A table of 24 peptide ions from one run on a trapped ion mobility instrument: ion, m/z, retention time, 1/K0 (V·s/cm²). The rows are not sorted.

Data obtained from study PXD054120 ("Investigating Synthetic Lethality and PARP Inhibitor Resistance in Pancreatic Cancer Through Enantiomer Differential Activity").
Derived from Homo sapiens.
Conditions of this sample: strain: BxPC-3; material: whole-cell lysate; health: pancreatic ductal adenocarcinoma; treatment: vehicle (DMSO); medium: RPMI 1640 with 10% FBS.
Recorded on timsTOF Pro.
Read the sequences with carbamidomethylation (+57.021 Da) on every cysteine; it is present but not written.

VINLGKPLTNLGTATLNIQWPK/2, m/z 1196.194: 49.1 min, 1/K0 1.332
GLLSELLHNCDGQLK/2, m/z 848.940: 42.0 min, 1/K0 1.142
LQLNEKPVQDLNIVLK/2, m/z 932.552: 39.8 min, 1/K0 1.155
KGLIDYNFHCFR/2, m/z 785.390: 31.6 min, 1/K0 1.057
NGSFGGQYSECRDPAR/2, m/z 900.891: 18.4 min, 1/K0 1.094
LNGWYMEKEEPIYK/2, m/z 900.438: 32.6 min, 1/K0 1.131
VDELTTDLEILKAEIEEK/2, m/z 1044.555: 53.3 min, 1/K0 1.304
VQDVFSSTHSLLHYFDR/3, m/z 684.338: 43.4 min, 1/K0 0.941
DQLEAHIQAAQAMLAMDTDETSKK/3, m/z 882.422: 42.5 min, 1/K0 1.118
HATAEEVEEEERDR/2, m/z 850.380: 14.7 min, 1/K0 1.091
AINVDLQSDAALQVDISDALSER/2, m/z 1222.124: 58.5 min, 1/K0 1.331
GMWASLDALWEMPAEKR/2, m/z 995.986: 51.6 min, 1/K0 1.247
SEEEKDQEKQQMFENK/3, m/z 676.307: 14.4 min, 1/K0 0.882
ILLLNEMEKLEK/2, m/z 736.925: 41.4 min, 1/K0 1.091
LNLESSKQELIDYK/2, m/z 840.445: 30.8 min, 1/K0 1.083
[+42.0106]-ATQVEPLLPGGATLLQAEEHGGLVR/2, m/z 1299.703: 52.2 min, 1/K0 1.355
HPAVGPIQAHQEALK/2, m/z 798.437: 18.5 min, 1/K0 1.093
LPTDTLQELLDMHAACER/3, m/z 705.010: 47.3 min, 1/K0 0.951
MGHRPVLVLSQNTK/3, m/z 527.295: 32.2 min, 1/K0 0.820
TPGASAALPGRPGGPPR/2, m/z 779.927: 20.4 min, 1/K0 1.096
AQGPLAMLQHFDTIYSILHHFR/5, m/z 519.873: 55.2 min, 1/K0 0.815
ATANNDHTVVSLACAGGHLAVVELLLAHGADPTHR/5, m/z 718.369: 47.2 min, 1/K0 0.976
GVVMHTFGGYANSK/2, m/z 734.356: 23.8 min, 1/K0 1.016
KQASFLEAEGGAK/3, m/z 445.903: 22.8 min, 1/K0 0.748